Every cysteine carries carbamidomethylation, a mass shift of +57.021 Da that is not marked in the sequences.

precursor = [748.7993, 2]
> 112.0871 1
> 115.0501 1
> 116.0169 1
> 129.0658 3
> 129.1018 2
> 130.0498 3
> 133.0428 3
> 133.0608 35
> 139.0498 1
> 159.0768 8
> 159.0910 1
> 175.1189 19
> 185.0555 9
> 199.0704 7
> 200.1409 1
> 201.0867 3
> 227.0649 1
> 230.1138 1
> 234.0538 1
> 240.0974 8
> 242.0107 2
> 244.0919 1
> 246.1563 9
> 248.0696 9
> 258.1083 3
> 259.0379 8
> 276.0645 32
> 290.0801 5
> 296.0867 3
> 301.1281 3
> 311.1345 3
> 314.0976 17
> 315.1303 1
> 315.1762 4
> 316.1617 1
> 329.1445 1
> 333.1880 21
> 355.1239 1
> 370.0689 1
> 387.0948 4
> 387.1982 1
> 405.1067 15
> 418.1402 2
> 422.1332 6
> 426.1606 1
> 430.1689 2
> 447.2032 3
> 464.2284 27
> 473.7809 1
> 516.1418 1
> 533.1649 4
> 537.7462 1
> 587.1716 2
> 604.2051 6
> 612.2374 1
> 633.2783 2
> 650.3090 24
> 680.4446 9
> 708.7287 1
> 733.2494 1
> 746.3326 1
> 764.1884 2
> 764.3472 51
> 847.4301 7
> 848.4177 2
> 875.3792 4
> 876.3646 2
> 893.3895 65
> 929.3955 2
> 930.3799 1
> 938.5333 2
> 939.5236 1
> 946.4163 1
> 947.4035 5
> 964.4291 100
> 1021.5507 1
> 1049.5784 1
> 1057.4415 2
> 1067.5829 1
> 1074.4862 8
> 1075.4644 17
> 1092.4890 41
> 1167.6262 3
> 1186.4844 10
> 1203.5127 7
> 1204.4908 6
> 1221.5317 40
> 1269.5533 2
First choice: DCEQAENWMSAR
ID confidence: 0.99
Modifications: only the fixed ones | Elemental formula: C59H89N19O23S2 | Matched intensity: 78% | Bond coverage: 10 of 11 | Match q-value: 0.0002 | Protein: Spectrin alpha chain isoform X1 (551291, A0A7M7IGA1) | Residues: 1419-1430 | Protein's organism: Apis mellifera
Peaks accounted for: {"y8": 964.4291, "y7": 893.3895, "y6": 764.3472, "y9": 1092.4890, "y10": 1221.5317, "b2": 276.0645, "y4": 464.2284, "y5": 650.3090, "y3": 333.1880, "y1": 175.1189, "y9-17": 1075.4644, "b3": 405.1067, "a2": 248.0696, "y2": 246.1563, "y9-18": 1074.4862, "int SA": 159.0768, "int EQ-18": 240.0974, "y10-18": 1203.5127, "b5": 604.2051, "int CE": 290.0801, "y8-17": 947.4035, "b3-18": 387.0948, "y7-18": 875.3792, "b4": 533.1649, "y3-18": 315.1762, "int EQA-18": 311.1345, "int NW": 301.1281, "int AE": 201.0867, "imm. C(cam)": 133.0428, "y7(2+)": 447.2032, "int EQ": 258.1083, "y7-17": 876.3646, "y5-17": 633.2783, "b5-17": 587.1716, "int CEQ": 418.1402, "int ENW": 430.1689, "imm. W": 159.0910, "y8-18": 946.4163, "int AEN": 315.1303, "int EQ-28": 230.1138, "int EQA": 329.1445, "y3-17": 316.1617, "imm. R-17": 112.0871, "b6": 733.2494, "y9-18(2+)": 537.7462, "b4-17": 516.1418, "y6-18": 746.3326, "int EN": 244.0919}

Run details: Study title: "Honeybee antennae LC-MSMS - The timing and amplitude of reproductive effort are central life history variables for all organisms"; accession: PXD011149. The biological source of the sample is Apis mellifera. Digest: trypsin. Instrument: Q Exactive.